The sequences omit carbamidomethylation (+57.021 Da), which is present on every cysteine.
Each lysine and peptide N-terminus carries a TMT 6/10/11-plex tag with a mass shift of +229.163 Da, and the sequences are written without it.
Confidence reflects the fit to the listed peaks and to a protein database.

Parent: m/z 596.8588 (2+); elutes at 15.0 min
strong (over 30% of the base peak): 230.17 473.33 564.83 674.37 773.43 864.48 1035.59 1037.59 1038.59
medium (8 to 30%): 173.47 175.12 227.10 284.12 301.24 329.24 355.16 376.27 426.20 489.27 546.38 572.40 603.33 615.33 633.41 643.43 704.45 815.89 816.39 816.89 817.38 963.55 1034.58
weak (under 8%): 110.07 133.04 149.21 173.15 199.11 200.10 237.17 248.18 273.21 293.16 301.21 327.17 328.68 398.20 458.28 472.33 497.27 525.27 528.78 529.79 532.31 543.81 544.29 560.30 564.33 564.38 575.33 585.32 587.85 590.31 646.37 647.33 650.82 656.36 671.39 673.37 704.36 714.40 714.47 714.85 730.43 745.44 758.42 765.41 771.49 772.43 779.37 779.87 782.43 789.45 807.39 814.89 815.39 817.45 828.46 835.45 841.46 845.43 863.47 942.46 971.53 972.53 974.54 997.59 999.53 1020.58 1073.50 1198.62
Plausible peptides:
  VCASGLK (confident)
Molecular formula: C46[13C]8H95N11[15N]2O14S | Monoisotopic mass: 1191.7051 Da | Error: -1.7 ppm | Bonds covered: 6 of 6 | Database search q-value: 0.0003 | Precursor neutral mass: 1191.703 Da
Fragment annotation: 133.04 = imm(C(cam)), 230.17 = tag ion, 301.24 = a1, 329.24 = b1, 376.27 = y1, 489.27 = b2, 532.31 = a3, 546.38 = y3, 560.30 = b3, 587.85 = prec-H2O++, 633.41 = y4, 647.33 = b4, 704.36 = b5, 704.45 = y5, 864.48 = y6

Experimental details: The sample derives from Thermochaetoides thermophila. Recorded for this sample: strain: CGMCC 3.17990; material: mycelium; medium: CCM medium; time: 3 days growth; temperature: 30, 50 and 55 °C mixed in one TMT set; fraction: 1. Peptides were generated by digestion with trypsin. Instrument = Q Exactive Plus; fragmentation = HCD.